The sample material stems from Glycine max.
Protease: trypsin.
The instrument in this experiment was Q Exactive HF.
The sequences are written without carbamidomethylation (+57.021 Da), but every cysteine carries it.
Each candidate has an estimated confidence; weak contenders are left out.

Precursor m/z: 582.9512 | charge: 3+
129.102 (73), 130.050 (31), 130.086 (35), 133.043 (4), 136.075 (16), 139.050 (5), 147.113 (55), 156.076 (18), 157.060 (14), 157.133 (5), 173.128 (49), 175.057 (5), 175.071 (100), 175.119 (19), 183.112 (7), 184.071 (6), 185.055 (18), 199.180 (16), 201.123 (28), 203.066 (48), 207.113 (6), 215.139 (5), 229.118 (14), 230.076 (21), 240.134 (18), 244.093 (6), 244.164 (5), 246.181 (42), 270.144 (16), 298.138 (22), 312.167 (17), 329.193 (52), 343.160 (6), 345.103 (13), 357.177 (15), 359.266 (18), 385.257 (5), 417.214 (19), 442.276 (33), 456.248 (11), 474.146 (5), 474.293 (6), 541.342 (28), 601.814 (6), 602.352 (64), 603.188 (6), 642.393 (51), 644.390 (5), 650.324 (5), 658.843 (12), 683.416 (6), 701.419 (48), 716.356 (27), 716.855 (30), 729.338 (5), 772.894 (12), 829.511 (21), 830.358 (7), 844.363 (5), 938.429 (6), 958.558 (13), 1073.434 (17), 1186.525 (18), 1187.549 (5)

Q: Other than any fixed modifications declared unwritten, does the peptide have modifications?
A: No, there is none to report.

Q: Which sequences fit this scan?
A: DSLDNDEEKVGADIVK
Confidence: 0.99

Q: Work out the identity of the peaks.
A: y1-H2O = 129.102 | y1-NH3 = 130.086 | y1 = 147.113 | internal SL-CO = 173.128 | a2 = 175.071 | internal SL-H2O = 183.112 | b2-H2O = 185.055 | internal SL = 201.123 | b2 = 203.066 | internal LD = 229.118 | internal DN = 230.076 | internal GAD = 244.093 | y2 = 246.181 | b3-H2O = 298.138 | internal LDN = 343.160 | internal DND = 345.103 | internal GADI = 357.177 | y3 = 359.266 | internal DNDE = 474.146 | y4 = 474.293 | y11++ = 601.814 | y6 = 602.352 | y12-NH3++ = 650.324 | y12++ = 658.843 | y7 = 701.419 | y13++ = 716.356 | y13++ M+1 = 716.855 | y14++ = 772.894 | y8 = 829.511 | y9 = 958.558
Further peaks fit a co-eluting peptide: EKLENAGCSLTVLPGR (3+, m/z 581.97): y1 = 175.119 | y3 = 329.193 | y4 = 442.276 | y5 = 541.342 | y6 = 642.393